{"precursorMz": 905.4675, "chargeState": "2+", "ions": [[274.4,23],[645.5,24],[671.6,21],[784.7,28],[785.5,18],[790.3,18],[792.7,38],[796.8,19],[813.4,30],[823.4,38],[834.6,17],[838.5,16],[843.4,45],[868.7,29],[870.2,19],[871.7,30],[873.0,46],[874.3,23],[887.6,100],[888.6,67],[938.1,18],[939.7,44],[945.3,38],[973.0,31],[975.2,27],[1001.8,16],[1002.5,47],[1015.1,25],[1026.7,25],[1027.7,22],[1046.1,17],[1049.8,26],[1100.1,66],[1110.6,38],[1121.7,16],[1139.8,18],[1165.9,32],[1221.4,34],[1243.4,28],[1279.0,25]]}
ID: DLAEELLSFFIEQQK, probability 90%
Mods: none
Theoretical neutral mass: 1808.9196 Da
Mass error: +0.5 ppm
Share of listed intensity explained: 23%
Bond coverage: 6 of 14
Measured neutral mass: 1808.920 Da
Order not shown by the fragments: D1-L6, E12-K15
Matched peaks: y7 = 939.7, y6 = 792.7, b10 = 1165.9, b8 = 871.7, b7 = 784.7, y8 = 1026.7, b11 = 1279.0, y5 = 645.5, b6 = 671.6, y9 = 1139.8

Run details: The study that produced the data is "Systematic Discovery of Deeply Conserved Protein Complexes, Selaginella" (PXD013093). Species sampled: Selaginella moellendorffii. The sample: run type: fraction series; material: green tissue; extract: native protein extract, size exclusion chromatography; fraction: SEC fraction 05. The digest was prepared with trypsin. Instrument for these spectra: Orbitrap Fusion Lumos. Fragments were measured at unit resolution, so match them within 0.5 m/z.